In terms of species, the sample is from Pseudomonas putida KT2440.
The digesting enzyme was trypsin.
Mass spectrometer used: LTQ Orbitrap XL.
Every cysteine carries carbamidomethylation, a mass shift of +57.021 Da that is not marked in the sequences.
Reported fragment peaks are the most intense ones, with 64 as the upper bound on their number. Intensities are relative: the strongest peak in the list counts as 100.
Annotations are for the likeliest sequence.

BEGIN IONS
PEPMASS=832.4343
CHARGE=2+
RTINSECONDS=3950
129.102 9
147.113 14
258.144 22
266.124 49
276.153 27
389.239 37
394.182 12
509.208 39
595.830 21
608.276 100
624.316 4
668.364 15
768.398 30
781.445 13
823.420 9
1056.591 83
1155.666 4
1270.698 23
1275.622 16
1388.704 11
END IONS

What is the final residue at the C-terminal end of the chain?
Lysine, symbol K.

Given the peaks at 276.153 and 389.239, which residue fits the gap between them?
gap=113.086; residue=leucine or isoleucine (L/I); residue mass=113.084

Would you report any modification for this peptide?
No, nothing to report.

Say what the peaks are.
147.113: y_1 +K; 276.153: y_2 +E; 389.239: y_3 +I; 1056.591: y_9; 1155.666: y_10 +V; 1270.698: y_11 +D; 768.398: y_13 2+ +HQ; 266.124: b_3 +AGH; 394.182: b_4 +Q; 509.208: b_5 +D; 608.276: b_6 +V; 1275.622: b_12; 1388.704: b_13 +I; 129.102: y_1-H2O; 258.144: y_2-H2O; 823.420: precursor-H2O 2+; 668.364: PKDDVI internal

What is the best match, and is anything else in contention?
AGHQDVPKDDVIIEK
P(correct): 0.99
Other possibilities: none found

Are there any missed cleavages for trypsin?
1, namely after K8.

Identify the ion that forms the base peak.
The annotation at m/z 608.276 is b_6, which stands for the first 6 residues (AGHQDV), charge 1+.

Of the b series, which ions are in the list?
b3, b4, b5, b6, b12 and b13.

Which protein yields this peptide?
Peptidyl-prolyl cis-trans isomerase (ppiB, Q88IU6), residues 147 to 161.